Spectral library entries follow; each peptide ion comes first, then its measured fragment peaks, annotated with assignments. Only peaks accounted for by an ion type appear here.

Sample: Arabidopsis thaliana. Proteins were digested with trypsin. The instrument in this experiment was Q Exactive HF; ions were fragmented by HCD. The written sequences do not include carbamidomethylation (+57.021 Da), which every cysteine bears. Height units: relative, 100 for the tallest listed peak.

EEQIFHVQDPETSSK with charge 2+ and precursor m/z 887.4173
1274.612  28 [y11], 1126.516  48 [b9], 1108.505  13 [b9-H2O],
1011.475  7 [b8], 990.467  24 [y9], 891.400  16 [y8],
883.427  20 [b7], 878.411  36 [precursor-H2O 2+], 784.363  17 [b6],
763.348  8 [y7], 648.320  100 [y6], 647.294  5 [b5],
500.238  19 [b4], 482.222  5 [b4-H2O], 422.223  19 [y4],
387.149  43 [b3], 369.138  30 [b3-H2O], 321.178  9 [y3],
234.145  6 [y2], 147.113  8 [y1], 129.102  6 [y1-H2O],
101.071  8 [immonium Q]
Confidence in the match: 0.99

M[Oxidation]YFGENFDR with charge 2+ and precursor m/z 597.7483
1047.457  12 [y8], 884.390  90 [y7], 737.321  83 [y6],
720.293  4 [y6-NH3], 680.298  9 [y5], 565.750  15 [precursor-CH4SO 2+],
551.258  19 [y4], 534.234  4 [y4-NH3], 458.174  21 [b3],
437.213  7 [y3], 394.176  12 [b3-CH4SO], 311.106  37 [b2],
290.146  6 [y2], 283.111  100 [a2], 247.107  8 [b2-CH4SO],
175.119  24 [y1], 136.075  8 [immonium Y], 120.081  19 [immonium F],
120.048  9 [a1]
Confidence in the match: 0.99